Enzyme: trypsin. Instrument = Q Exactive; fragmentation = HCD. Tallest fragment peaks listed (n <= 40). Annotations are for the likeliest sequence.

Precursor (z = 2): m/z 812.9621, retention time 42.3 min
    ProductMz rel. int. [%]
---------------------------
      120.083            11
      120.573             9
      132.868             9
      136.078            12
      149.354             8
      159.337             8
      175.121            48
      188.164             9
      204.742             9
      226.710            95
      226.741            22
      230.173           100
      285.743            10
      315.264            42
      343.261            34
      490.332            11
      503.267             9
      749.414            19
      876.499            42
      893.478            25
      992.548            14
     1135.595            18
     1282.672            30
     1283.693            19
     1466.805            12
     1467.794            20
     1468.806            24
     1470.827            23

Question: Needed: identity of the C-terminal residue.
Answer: Arginine, written R.

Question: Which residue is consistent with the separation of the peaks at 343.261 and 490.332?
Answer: The spacing of 147.071 matches phenylalanine (F), whose residue mass is 147.068.

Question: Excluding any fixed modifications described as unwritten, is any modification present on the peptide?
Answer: Yes. Mods: a TMT 6/10/11-plex tag on the N-terminus.

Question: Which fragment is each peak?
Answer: cleaved tag (230.173); y1 (175.121); a1 (315.264); y8 (876.499); b1 (343.261); y12 (1282.672); b7 (893.478); b5 (749.414); y12 isotope (1283.693); y11 (1135.595); b8 (992.548); imm(F) (120.083); b2 (490.332); y4-NH3 (503.267)

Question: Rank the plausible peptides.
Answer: [+229.1629]-IFGSDGSVITMLR - 99%